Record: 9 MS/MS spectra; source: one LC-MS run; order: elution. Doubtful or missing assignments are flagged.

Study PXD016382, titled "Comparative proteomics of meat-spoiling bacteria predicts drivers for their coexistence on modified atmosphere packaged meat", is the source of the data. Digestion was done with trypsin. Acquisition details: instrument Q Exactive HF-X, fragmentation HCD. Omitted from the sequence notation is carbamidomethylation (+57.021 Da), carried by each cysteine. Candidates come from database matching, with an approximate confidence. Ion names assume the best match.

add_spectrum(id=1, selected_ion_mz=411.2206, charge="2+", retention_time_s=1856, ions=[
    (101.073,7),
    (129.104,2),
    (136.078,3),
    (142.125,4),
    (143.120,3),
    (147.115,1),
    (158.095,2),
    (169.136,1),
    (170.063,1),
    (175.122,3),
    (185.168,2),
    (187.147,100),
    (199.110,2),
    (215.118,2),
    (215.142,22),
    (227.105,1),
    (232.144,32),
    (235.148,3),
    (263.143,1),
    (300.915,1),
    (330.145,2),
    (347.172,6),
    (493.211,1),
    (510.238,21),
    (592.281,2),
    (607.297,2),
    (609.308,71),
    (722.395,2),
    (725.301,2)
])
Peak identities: 175.12 (y1 +R); 607.30 (y5); 215.14 (b2 +TL); 158.10 (y1-NH3); 187.15 (a2)
Peptide: TLTAMER - moderate, 65%
Measured neutral mass: 820.427 Da

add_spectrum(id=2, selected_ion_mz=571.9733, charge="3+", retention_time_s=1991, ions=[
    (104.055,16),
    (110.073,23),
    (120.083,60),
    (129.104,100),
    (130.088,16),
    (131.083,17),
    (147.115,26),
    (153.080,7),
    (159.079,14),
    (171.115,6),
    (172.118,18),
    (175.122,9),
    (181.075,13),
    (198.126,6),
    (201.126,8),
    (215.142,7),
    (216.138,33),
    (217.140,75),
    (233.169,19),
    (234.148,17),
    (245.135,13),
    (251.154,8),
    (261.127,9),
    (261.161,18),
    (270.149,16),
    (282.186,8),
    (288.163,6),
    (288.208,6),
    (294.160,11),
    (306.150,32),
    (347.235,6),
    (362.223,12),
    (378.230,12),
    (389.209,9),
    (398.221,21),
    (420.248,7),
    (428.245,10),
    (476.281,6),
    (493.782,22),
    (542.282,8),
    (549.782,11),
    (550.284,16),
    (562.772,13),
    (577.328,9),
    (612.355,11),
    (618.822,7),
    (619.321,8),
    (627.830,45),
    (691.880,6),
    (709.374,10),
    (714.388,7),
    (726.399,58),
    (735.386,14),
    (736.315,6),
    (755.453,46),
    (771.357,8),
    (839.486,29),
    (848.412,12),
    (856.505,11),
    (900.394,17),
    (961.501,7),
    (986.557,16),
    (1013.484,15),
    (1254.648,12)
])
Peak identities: 147.12 (y1 +K); 234.15 (y2 +S); 347.24 (y3 +I); 476.28 (y4 +E); 577.33 (y5 +T); 714.39 (y6 +H); 1254.65 (y11); 627.83 (y11++); 691.88 (y12++ +K); 245.14 (b2 +MI); 129.10 (y1-H2O); 130.09 (y1-NH3); 216.14 (y2-H2O); 618.82 (y11-H2O++); 619.32 (y11-NH3++); 217.14 (a2); 104.06 (imm(M)); 110.07 (imm(H))
Peptide: MISKPTDLNHTEISK - very high, 99%
Modified residues: none
Mass error: +12.4 ppm
Measured neutral mass: 1712.898 Da

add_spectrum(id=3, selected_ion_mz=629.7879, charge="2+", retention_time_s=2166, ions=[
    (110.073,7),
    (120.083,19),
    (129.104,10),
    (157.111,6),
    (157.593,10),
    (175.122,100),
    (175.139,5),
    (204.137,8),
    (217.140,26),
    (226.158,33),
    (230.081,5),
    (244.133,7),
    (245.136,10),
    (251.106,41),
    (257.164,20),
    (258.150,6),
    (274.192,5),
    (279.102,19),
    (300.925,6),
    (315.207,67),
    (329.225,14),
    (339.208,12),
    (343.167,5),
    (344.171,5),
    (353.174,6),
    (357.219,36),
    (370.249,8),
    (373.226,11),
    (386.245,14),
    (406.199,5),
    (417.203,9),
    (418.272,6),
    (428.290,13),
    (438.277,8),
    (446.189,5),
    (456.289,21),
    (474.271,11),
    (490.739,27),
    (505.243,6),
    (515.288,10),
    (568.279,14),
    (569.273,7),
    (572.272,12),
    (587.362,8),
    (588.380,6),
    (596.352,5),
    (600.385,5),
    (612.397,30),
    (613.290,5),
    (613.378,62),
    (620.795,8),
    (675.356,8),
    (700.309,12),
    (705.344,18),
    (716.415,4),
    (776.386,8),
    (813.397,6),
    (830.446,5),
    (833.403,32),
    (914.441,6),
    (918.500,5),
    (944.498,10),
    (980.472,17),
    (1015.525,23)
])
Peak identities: 175.12 (y1 +R); 568.28 (y4 +TYE); 705.34 (y5 +H); 353.17 (y5++); 776.39 (y6 +A); 833.40 (y7 +G); 417.20 (y7++); 980.47 (y8 +F); 490.74 (y8++); 572.27 (y9++ +Y); 279.10 (b2 +DY); 157.11 (y1-H2O); 344.17 (y5-H2O++); 251.11 (a2); 110.07 (imm(H)); 120.08 (imm(F))
Peptide: DYFGAHTYER - very high, 99%
Modified residues: none
Mass error: +15.7 ppm
Measured neutral mass: 1257.561 Da

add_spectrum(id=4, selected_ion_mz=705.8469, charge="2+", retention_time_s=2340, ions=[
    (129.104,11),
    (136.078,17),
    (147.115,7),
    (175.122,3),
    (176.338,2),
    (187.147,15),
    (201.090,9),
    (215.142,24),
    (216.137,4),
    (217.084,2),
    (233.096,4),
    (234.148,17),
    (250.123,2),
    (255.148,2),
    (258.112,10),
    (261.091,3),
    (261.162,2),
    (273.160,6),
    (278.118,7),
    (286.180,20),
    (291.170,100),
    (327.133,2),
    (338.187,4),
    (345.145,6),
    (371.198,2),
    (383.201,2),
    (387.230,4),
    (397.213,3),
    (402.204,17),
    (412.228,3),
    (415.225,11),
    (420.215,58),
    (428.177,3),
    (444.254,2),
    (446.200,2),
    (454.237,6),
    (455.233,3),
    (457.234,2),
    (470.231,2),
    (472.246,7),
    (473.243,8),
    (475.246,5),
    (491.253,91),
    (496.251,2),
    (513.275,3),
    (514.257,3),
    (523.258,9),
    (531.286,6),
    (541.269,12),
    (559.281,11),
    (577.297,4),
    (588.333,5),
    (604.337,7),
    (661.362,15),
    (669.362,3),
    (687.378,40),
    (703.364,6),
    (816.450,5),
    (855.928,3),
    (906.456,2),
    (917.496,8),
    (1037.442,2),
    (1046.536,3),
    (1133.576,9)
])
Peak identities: 175.12 (y1 +R); 338.19 (y2 +Y); 475.25 (y3 +H); 588.33 (y4 +I); 703.36 (y5 +D); 816.45 (y6 +L); 917.50 (y7 +T); 1046.54 (y8 +E); 1133.58 (y9 +S); 278.12 (b2 +YN); 457.23 (y3-H2O); 261.09 (b2-NH3); 250.12 (a2); 136.08 (imm(Y))
Peptide: YNSETLDIHYR - high, 90%
Modified residues: none
Mass error: +15.4 ppm
Measured neutral mass: 1409.679 Da

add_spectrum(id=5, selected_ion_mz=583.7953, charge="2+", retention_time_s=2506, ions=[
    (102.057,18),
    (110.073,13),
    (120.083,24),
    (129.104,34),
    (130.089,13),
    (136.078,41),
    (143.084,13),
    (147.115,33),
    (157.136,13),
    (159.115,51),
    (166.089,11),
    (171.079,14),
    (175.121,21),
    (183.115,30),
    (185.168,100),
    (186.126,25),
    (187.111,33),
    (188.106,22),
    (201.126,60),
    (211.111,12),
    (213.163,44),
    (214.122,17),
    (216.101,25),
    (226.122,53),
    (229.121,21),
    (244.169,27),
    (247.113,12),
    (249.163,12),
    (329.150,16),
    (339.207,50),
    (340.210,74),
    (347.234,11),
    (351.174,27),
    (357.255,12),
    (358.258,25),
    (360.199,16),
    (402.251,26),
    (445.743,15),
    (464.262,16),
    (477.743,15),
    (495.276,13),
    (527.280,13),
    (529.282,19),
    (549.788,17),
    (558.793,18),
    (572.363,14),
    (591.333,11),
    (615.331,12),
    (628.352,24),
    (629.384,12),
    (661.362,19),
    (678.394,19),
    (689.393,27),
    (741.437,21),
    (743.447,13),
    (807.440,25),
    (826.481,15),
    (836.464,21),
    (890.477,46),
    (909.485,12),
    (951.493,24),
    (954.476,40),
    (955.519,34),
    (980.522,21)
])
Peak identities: 147.12 (y1 +K); 347.23 (y3 +TV); 689.39 (y7); 836.46 (y8 +F); 951.49 (y9 +D); 216.10 (b2 +NT); 129.10 (y1-H2O); 130.09 (y1-NH3); 188.11 (a2); 120.08 (imm(F))
Peptide: NTDFGDGITVK - high, 90%
Modified residues: none
Mass error: +12.4 ppm
Measured neutral mass: 1165.576 Da

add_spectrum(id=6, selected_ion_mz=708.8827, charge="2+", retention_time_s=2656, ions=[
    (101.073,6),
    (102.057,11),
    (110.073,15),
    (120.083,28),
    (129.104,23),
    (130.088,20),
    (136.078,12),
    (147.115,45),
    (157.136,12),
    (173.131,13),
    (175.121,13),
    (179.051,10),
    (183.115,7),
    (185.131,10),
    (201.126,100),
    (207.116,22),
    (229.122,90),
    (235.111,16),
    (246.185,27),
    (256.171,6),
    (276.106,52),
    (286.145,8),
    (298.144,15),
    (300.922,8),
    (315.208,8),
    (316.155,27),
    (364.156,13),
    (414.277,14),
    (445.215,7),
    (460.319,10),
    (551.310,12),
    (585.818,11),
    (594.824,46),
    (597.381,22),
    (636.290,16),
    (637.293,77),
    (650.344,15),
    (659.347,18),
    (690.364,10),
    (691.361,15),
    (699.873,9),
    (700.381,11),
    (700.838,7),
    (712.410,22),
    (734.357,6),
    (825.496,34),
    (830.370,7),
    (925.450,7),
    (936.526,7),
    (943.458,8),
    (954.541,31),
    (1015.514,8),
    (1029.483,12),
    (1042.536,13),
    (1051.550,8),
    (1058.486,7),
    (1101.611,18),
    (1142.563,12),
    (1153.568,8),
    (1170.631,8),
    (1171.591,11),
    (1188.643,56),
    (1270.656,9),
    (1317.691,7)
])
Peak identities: 147.12 (y1 +K); 246.19 (y2 +V); 460.32 (y4 +TI); 597.38 (y5 +H); 712.41 (y6 +D); 825.50 (y7 +L); 954.54 (y8 +E); 1101.61 (y9 +F); 551.31 (y9++); 1188.64 (y10 +S); 594.82 (y10++); 1317.69 (y11 +E); 659.35 (y11++); 229.12 (b2 +VE); 316.16 (b3 +S); 1058.49 (b9); 1171.59 (b10 +I); 1270.66 (b11 +V); 129.10 (y1-H2O); 130.09 (y1-NH3); 936.53 (y8-H2O); 1170.63 (y10-H2O); 585.82 (y10-H2O++); 650.34 (y11-H2O++); 298.14 (b3-H2O); 445.22 (b4-H2O); 1153.57 (b10-H2O); 201.13 (a2); 699.87 (precursor-H2O++); 207.12 (int SF-CO); 235.11 (int SF); 364.16 (int ESF); 102.06 (imm(E)); 110.07 (imm(H)); 120.08 (imm(F)); 700.38 (precursor-H2O++ iso1)
Peptide: VESFELDHTIVK - very high, 99%
Modified residues: none
Mass error: +15.0 ppm
Measured neutral mass: 1415.751 Da

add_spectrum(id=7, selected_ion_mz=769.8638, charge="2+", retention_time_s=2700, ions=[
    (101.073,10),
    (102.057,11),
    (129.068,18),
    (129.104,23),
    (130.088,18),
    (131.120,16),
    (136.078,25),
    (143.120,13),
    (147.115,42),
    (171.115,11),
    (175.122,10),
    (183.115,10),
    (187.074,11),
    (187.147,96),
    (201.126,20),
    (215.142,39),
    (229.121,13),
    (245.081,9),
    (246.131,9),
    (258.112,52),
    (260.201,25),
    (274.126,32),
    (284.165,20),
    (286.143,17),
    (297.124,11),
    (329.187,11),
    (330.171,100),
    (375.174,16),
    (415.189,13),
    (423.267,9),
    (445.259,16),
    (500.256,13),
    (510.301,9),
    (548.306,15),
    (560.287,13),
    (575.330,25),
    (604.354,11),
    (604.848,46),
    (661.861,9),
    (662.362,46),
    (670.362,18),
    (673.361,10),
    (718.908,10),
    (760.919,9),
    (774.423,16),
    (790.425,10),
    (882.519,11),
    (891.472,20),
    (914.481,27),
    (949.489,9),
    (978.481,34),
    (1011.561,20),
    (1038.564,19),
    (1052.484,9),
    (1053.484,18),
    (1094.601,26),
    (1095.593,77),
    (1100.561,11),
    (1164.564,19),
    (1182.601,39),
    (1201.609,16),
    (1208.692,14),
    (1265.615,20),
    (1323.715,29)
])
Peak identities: 175.12 (y1 +R); 445.26 (y4 +QAA); 560.29 (y5 +D); 774.42 (y7 +TL); 978.48 (y9 +GM[Oxidation]); 1164.56 (y10 +W); 1265.62 (y11 +T); 274.13 (b2 +IC); 375.17 (b3 +T); 914.48 (y9-CH4SO); 1100.56 (y10-CH4SO); 1201.61 (y11-CH4SO); 246.13 (a2); 101.07 (imm(Q))
Peptide: ICTWGM[Oxidation]TLDQAAR - high, 90%
Modified residues: oxidation on M6
Mass error: +7.3 ppm
Measured neutral mass: 1537.713 Da
Probably mixed in: VADEIEIVGIHDTK, charge 2, m/z 769.92; its peaks: 147.12 (y1); 171.12 (b2); 286.14 (b3); 415.19 (b4); 500.26 (y4); 670.36 (y6); 882.52 (y8); 1011.56 (y9)

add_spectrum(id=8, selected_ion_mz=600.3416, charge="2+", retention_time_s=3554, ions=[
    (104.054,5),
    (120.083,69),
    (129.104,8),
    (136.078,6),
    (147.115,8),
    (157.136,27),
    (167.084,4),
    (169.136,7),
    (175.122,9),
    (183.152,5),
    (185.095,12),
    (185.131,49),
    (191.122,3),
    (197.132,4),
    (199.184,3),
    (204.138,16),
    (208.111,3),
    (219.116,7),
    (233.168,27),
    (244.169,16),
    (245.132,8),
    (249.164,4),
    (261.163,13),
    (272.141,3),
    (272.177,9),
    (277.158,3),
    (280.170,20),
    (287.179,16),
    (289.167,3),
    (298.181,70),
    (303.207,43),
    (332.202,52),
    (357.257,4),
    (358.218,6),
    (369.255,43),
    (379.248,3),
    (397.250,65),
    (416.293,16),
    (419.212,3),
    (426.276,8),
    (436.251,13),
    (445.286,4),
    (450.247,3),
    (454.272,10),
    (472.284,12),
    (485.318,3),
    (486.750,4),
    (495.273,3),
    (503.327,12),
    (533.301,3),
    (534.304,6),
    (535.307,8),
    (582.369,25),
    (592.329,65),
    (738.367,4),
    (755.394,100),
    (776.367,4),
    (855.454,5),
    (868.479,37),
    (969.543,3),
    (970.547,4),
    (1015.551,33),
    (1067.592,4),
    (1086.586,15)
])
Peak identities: 175.12 (y1 +R); 289.17 (y2 +N); 535.31 (y4 +VF); 592.33 (y5 +G); 755.39 (y6 +Y); 868.48 (y7 +L); 1015.55 (y8 +F); 1086.59 (y9 +A); 185.13 (b2 +IA); 332.20 (b3 +F); 445.29 (b4 +L); 272.14 (y2-NH3); 419.21 (y3-NH3); 738.37 (y6-NH3); 157.14 (a2); 191.12 (int AF-CO); 219.12 (int AF); 233.17 (int FL-CO); 249.16 (int LY-CO); 261.16 (int FL); 277.16 (int LY); 120.08 (imm(F)); 136.08 (imm(Y))
Peptide: IAFLYGVFNR - very high, 99%
Modified residues: none
Mass error: +15.6 ppm
Measured neutral mass: 1198.669 Da

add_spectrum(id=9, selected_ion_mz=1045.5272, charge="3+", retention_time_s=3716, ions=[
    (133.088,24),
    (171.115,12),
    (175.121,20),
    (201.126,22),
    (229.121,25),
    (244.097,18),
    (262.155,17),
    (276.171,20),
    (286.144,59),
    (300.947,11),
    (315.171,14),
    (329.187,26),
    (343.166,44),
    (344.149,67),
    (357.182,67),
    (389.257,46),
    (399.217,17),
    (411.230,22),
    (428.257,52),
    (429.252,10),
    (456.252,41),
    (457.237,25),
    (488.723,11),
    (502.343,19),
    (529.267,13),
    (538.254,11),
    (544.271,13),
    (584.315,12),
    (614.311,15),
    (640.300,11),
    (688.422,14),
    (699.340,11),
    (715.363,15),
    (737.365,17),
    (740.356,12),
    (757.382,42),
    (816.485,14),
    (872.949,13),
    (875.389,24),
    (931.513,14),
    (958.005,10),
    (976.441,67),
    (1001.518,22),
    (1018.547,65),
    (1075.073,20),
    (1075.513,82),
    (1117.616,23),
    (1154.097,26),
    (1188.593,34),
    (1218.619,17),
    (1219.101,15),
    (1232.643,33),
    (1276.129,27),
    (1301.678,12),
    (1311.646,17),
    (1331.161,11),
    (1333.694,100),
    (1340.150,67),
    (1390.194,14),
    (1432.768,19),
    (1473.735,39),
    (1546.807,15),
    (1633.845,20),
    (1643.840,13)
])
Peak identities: 175.12 (y1 +R); 262.16 (y2 +S); 399.22 (y3 +H); 614.31 (y5 +SQ); 715.36 (y6 +T); 875.39 (y7 +C); 976.44 (y8 +T); 488.72 (y8++); 1075.51 (y9 +V); 538.25 (y9++); 1188.59 (y10 +I); 1301.68 (y11 +L); 1473.74 (y13 +GD); 737.37 (y13++); 1643.84 (y15 +GI); 872.95 (y16++ +T); 958.01 (y18++ +GL); 1001.52 (y19++ +S); 1154.10 (y22++ +GTF); 1218.62 (y23++ +E); 1276.13 (y24++ +D); 1311.65 (y25++ +A); 1340.15 (y26++ +G); 171.12 (b2 +LG); 286.14 (b3 +D); 357.18 (b4 +A); 456.25 (b5 +V); 584.32 (b7 +GA); 699.34 (b8 +D); 1331.16 (y26-H2O++); 329.19 (a4); 428.26 (a5); 201.13 (int VT); 229.12 (int DL); 244.10 (int GDA); 343.17 (int GDAV)
Peptide: LGDAVGADEGTFSGLTGIGDLIVTCTSQHSR - very high, 99%
Modified residues: only the fixed ones
Mass error: +19.5 ppm
Measured neutral mass: 3133.560 Da